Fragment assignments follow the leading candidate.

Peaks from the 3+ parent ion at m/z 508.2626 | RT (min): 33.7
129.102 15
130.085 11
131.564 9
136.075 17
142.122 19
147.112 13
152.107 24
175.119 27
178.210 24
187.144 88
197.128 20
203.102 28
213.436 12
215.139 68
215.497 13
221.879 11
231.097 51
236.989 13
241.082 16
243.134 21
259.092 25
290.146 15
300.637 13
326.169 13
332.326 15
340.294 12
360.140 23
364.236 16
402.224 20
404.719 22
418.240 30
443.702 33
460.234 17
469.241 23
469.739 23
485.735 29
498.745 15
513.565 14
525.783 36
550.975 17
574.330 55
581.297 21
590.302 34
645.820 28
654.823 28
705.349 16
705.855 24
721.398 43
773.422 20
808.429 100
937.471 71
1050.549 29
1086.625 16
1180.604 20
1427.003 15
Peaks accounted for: y1 at 175.119, y2 at 290.146, y3 at 418.240, y5 at 574.330, y6 at 721.398, y7 at 808.429, y7²⁺ at 404.719, y8 at 937.471, y8²⁺ at 469.241, y9 at 1050.549, y9²⁺ at 525.783, y10²⁺ at 590.302, y11²⁺ at 654.823, y12²⁺ at 705.349, b2 at 215.139, y8-H2O²⁺ at 460.234, y10-H2O²⁺ at 581.297, y11-H2O²⁺ at 645.820, b2-H2O at 197.128, b3-H2O at 326.169, a2 at 187.144, internal TE-CO at 203.102, internal TE at 231.097, internal EE-H2O at 241.082, internal EL at 243.134, internal EE at 259.092, internal TEE at 360.140, y8²⁺+i at 469.739, y12²⁺+i at 705.855
First choice: LTEELESFGVKDR (0.99)
Modified residues: none; Elemental formula: C66H107N17O24; Precursor mass error: -1.0 ppm; Explained intensity: 70%; Protein match: Sodium:dicarboxylate symporter (Fjoh_4575, A5FB37); Organism: Flavobacterium johnsoniae; Neutral mass: 1521.766 Da; Stretches of unproven order: G9-V10

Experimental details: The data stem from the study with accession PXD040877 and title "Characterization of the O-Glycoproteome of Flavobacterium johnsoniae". The biological material was derived from Flavobacterium johnsoniae UW101. Conditions of this sample: strain: UW101; extract: SDS-PAGE gel bands, trypsin digest. Digestion protease: trypsin. Run on Orbitrap Fusion Lumos.